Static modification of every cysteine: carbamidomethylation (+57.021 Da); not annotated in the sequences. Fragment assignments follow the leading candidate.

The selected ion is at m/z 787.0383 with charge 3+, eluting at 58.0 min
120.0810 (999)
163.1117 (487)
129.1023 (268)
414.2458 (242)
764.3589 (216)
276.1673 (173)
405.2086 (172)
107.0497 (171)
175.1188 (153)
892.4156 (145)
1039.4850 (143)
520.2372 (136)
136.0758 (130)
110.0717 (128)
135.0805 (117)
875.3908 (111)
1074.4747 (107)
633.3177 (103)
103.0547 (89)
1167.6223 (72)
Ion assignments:
175.1188,y1
276.1673,y2
405.2086,y3
520.2372,y4
633.3177,y5
764.3589,y6
892.4156,y7
1039.4850,y8
1074.4747,b9
875.3908,y7-NH3
120.0810,immonium F
Possible peptides:
1. VKDMENLEDVFFQMLDETR, 98%
PTMs: none; Calculated monoisotopic mass: 2358.0872 Da; Precursor error: +2.5 ppm; Bonds covered: 9 of 18; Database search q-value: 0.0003; From protein: Complement factor B (CFB, A0A3Q2IDD2); Position in protein: 455-473

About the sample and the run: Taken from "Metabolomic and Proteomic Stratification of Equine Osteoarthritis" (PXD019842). The sample originates from Equus caballus. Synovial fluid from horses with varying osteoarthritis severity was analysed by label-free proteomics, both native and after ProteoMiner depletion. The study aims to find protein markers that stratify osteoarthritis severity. Sample conditions: material: synovial fluid; extract: native (no depletion). Protease used: trypsin. The instrument used was Q Exactive.